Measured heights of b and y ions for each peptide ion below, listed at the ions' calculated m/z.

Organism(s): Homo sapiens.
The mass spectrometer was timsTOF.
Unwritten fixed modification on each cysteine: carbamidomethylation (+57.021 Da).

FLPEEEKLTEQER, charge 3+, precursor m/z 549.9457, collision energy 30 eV
432.220 (I=42) "y3"
516.770 (I=48) "y8++"
561.263 (I=20) "y4"
581.291 (I=23) "y9++"
645.812 (I=44) "y10++"
662.310 (I=100) "y5"
694.339 (I=66) "y11++"
775.394 (I=22) "y6"
903.489 (I=30) "y7"

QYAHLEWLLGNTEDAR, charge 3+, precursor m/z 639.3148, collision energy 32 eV
613.309 (I=77) "b5"
705.316 (I=67) "y6"
742.352 (I=35) "b6"
762.338 (I=70) "y7"
835.894 (I=50) "b14++"
875.422 (I=100) "y8"
928.431 (I=43) "b7"
988.506 (I=50) "y9"
1041.515 (I=59) "b8"

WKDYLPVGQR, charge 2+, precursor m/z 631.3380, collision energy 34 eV
315.182 (I=16) "b2"
360.199 (I=34) "y3"
430.208 (I=46) "b3"
459.267 (I=46) "y4"
556.320 (I=100) "y5"
669.404 (I=78) "y6"
832.468 (I=20) "y7"
947.495 (I=28) "y8"

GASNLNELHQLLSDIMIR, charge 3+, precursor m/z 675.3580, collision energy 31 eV
288.203 (I=84) "y2"
330.141 (I=77) "b4"
443.225 (I=65) "b5"
647.354 (I=100) "y5"
734.387 (I=99) "y6"
734.403 (I=76) "y12++"
791.424 (I=82) "y13++"
847.471 (I=96) "y7"
847.967 (I=68) "y14++"
904.988 (I=76) "y15++"
948.504 (I=78) "y16++"
960.555 (I=46) "y8"
1177.596 (I=54) "b11"

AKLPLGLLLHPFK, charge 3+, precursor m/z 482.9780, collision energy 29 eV
294.181 (I=58) "y2"
313.223 (I=19) "b3"
391.234 (I=45) "y3"
519.329 (I=55) "y9++"
528.293 (I=38) "y4"
567.855 (I=100) "y10++"
580.382 (I=25) "b6"
641.377 (I=55) "y5"
693.466 (I=25) "b7"
754.461 (I=46) "y6"
806.550 (I=36) "b8"
867.545 (I=31) "y7"
924.567 (I=74) "y8"

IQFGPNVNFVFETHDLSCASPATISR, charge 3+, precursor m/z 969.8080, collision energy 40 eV
389.218 (I=10) "b3"
446.240 (I=73) "b4"
481.740 (I=83) "y9++"
644.373 (I=52) "y6"
731.405 (I=52) "y7"
973.476 (I=10) "b17++"
1049.504 (I=100) "y10"
1076.510 (I=55) "y19++"
1116.584 (I=9) "b10"
1126.044 (I=55) "y20++"
1231.592 (I=65) "y22++"
1260.103 (I=48) "y23++"
1333.637 (I=75) "y24++"

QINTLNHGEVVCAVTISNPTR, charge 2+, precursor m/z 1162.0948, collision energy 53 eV
373.219 (I=100) "y3"
457.241 (I=88) "b4"
570.325 (I=40) "b5"
574.294 (I=24) "y5"
684.367 (I=82) "b6"
687.378 (I=25) "y6"
788.426 (I=36) "y7"
821.426 (I=57) "b7"
1007.490 (I=12) "b9"
1217.631 (I=21) "y11"
1316.699 (I=49) "y12"

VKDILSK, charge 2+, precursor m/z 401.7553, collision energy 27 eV
234.145 (I=41) "y2"
343.198 (I=32) "b3"
347.229 (I=31) "y3"
456.282 (I=13) "b4"
460.313 (I=34) "y4"
569.366 (I=23) "b5"
575.340 (I=100) "y5"
656.398 (I=17) "b6"
703.435 (I=69) "y6"

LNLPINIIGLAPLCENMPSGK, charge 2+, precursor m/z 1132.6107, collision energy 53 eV
291.166 (I=25) "y3"
341.218 (I=50) "b3"
388.219 (I=52) "y4"
438.271 (I=43) "b4"
519.260 (I=34) "y5"
551.355 (I=58) "b5"
633.302 (I=20) "y6"
665.398 (I=68) "b6"
762.345 (I=16) "y7"
778.482 (I=100) "b7"
891.566 (I=29) "b8"
922.376 (I=15) "y8"
948.588 (I=20) "b9"
1035.460 (I=24) "y9"
1061.672 (I=42) "b10"
1132.513 (I=40) "y10"
1132.709 (I=33) "b11"
1203.550 (I=40) "y11"
1316.634 (I=24) "y12"
1373.655 (I=22) "y13"
1486.739 (I=25) "y14"
1599.823 (I=9) "y15"

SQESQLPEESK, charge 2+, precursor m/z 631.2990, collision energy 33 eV
345.140 (I=50) "b3"
363.187 (I=58) "y3"
492.230 (I=100) "y4"
560.231 (I=66) "b5"
589.283 (I=38) "y5"
702.367 (I=65) "y6"
830.425 (I=30) "y7"
1046.500 (I=85) "y9"